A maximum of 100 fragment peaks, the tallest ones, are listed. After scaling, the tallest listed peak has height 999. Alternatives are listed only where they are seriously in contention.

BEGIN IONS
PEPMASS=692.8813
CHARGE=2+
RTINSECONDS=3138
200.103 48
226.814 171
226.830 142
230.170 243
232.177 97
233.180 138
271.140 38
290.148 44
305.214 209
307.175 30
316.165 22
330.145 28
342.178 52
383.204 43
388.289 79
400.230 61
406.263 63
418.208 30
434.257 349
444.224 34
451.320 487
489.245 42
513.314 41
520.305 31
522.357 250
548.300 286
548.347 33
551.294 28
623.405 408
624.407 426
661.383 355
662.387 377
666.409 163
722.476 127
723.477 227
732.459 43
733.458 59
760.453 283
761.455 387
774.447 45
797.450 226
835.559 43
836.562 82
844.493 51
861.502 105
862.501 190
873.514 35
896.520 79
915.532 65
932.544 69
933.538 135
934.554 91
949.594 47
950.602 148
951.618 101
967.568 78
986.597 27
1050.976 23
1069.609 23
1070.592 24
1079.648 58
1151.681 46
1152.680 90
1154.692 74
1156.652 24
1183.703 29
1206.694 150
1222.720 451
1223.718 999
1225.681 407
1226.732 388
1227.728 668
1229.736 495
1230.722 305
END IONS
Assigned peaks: [(290.148, "b3"), (305.214, "tag ion"), (418.208, "b4"), (451.320, "y1"), (489.245, "b5"), (522.357, "y2"), (666.409, "y4"), (797.450, "y5"), (896.520, "y6")]
Candidate peptides:
* FAAQAVMGSAK[TMTpro], good, 90%
PTMs: a TMTpro tag on K11 | Chemical formula: C55[13C]7H102N14[15N]2O17S | Precursor error: -1.8 ppm | Explained intensity: 13% | Bond coverage: 7 of 10 | Observed mass: 1383.748 Da

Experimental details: The protease here was trypsin. Acquired on Orbitrap Fusion Lumos.